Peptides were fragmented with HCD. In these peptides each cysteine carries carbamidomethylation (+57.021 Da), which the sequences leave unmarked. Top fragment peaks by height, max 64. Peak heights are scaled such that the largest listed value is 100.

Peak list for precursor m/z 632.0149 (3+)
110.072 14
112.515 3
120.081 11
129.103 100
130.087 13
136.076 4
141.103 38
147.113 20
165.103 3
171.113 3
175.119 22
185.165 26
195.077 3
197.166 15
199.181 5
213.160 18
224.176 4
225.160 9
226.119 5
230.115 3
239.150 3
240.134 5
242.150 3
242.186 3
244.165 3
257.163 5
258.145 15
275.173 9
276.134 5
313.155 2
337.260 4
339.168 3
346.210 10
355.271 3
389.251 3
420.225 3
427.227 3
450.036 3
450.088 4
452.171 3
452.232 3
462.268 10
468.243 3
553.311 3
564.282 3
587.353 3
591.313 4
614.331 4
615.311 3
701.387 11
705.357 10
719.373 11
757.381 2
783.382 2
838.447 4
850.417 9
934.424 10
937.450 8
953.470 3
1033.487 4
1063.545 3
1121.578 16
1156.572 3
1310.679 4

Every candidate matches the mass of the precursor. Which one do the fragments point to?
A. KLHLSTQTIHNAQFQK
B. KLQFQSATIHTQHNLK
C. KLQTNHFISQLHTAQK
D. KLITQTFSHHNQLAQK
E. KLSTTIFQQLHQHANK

Result: D, KLITQTFSHHNQLAQK.

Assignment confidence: 0.99
Annotation: {"110.072": "immonium H", "120.081": "immonium F", "129.103": "y1-H2O", "130.087": "y1-NH3", "147.113": "y1", "224.176": "b2-H2O", "225.160": "b2-NH3", "242.186": "b2", "257.163": "y2-H2O", "258.145": "y2-NH3", "275.173": "y2", "337.260": "b3-H2O", "346.210": "y3", "355.271": "b3", "587.353": "y5", "701.387": "y6", "838.447": "y7", "1310.679": "y11"}